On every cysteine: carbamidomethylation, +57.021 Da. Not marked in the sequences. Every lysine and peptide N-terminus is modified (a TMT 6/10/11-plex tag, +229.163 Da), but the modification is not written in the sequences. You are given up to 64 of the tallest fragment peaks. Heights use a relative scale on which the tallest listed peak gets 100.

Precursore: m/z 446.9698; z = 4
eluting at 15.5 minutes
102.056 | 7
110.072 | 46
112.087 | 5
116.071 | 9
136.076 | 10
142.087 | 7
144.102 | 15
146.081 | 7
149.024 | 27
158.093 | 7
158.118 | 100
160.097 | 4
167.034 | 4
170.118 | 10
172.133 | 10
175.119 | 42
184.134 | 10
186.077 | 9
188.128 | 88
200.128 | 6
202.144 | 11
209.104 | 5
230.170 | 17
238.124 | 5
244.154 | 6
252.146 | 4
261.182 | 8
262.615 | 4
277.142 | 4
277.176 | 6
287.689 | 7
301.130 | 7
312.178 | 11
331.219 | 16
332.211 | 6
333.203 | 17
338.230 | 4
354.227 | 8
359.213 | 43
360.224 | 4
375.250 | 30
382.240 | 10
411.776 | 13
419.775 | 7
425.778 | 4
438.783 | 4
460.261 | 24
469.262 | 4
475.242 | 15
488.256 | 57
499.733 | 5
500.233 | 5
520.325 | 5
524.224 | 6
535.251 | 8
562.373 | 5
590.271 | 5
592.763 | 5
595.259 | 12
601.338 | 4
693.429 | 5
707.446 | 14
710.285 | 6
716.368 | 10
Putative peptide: EEIDAHRDDYHR
ID confidence: 99%
PTMs: only the fixed ones; Molecular formula: C72[13C]4H114N23[15N]O26; Cleavages seen: 9 of 11; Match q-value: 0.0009; From protein: Spectrin beta chain, erythrocytic (Sptb, P15508); Location: 1100-1111; Protein's organism: Mus musculus; Stretches of unproven order: H6-D8
Marked peaks:
102.056 | 7 (Imm-E)
110.072 | 46 (Imm-H)
112.087 | 5 (Imm-R-NH3)
116.071 | 9 (none)
136.076 | 10 (Imm-Y)
142.087 | 7 (none)
144.102 | 15 (none)
146.081 | 7 (none)
149.024 | 27 (none)
158.093 | 7 (y1-NH3)
158.118 | 100 (none)
160.097 | 4 (none)
167.034 | 4 (none)
170.118 | 10 (none)
172.133 | 10 (none)
175.119 | 42 (y1)
184.134 | 10 (none)
186.077 | 9 (none)
188.128 | 88 (none)
200.128 | 6 (none)
202.144 | 11 (none)
209.104 | 5 (none)
230.170 | 17 (cleaved tag)
238.124 | 5 (y3^2+)
244.154 | 6 (none)
252.146 | 4 (none)
261.182 | 8 (none)
262.615 | 4 (none)
277.142 | 4 (none)
277.176 | 6 (none)
287.689 | 7 (none)
301.130 | 7 (none)
312.178 | 11 (y2)
331.219 | 16 (a1)
332.211 | 6 (none)
333.203 | 17 (none)
338.230 | 4 (none)
354.227 | 8 (none)
359.213 | 43 (b1)
360.224 | 4 (none)
375.250 | 30 (none)
382.240 | 10 (none)
411.776 | 13 (none)
419.775 | 7 (none)
425.778 | 4 (none)
438.783 | 4 (none)
460.261 | 24 (a2)
469.262 | 4 (none)
475.242 | 15 (y3)
488.256 | 57 (b2)
499.733 | 5 (y7^2+)
500.233 | 5 (y7^2+ isotope)
520.325 | 5 (none)
524.224 | 6 (internal HRDD)
535.251 | 8 (y8^2+)
562.373 | 5 (none)
590.271 | 5 (y4)
592.763 | 5 (y9^2+)
595.259 | 12 (none)
601.338 | 4 (b3)
693.429 | 5 (none)
707.446 | 14 (none)
710.285 | 6 (none)
716.368 | 10 (b4)

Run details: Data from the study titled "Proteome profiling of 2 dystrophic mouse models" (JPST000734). The analysed material came from Mus musculus. Sample conditions: strain: C57BL/6 background; material: tibialis anterior muscle; health: mixed: healthy and Duchenne muscular dystrophy models; time: 80 weeks of age; multiplexed genotypes: wild type, mdx, mdx52 (3 mice each); fraction: IEF fraction 62. Proteins were cut into peptides with trypsin. Tandem mass spectra were obtained on Q Exactive by means of HCD fragmentation.